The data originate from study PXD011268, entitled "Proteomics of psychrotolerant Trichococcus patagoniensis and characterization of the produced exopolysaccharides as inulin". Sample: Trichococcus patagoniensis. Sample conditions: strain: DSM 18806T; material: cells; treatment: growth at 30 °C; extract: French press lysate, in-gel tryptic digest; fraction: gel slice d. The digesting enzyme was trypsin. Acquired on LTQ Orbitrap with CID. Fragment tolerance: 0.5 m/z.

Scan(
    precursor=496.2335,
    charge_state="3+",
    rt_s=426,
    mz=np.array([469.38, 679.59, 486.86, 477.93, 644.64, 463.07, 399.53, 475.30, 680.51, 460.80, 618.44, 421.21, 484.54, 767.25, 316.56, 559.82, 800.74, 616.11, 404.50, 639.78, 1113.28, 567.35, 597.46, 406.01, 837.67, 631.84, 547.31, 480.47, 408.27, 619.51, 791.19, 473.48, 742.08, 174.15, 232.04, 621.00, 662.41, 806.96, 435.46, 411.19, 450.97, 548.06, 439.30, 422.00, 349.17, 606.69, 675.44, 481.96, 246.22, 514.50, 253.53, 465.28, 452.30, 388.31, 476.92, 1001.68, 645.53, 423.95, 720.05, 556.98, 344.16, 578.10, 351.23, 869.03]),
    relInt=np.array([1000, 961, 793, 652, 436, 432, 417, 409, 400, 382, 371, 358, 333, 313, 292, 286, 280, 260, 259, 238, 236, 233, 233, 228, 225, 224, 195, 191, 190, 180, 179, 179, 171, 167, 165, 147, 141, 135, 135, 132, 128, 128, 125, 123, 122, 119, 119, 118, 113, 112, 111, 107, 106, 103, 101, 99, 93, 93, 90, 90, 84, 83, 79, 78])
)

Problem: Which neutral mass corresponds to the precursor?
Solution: 1485.679 Da, i.e. (m/z − 1.00728) × 3.

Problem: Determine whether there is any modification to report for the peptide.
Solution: Yes. Reportable: oxidation on M2.

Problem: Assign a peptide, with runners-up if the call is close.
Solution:
#1 KM(+15.99)YKEATEDEAR (98%)

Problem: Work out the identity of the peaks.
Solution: 246.22 -> y2, 411.19 -> a3, 421.21 -> b3-H2O, 439.30 -> b3, 460.80 -> y8++, 556.98 -> b9++, 567.35 -> b4, 606.69 -> y10++, 679.59 -> y11++, 767.25 -> b6, 791.19 -> y7

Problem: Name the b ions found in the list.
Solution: b3, b4, b6 and b9.

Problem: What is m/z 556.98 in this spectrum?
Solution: The signal at m/z 556.98 is annotated b9++: the first 9 residues (KMYKEATED), charge 2+.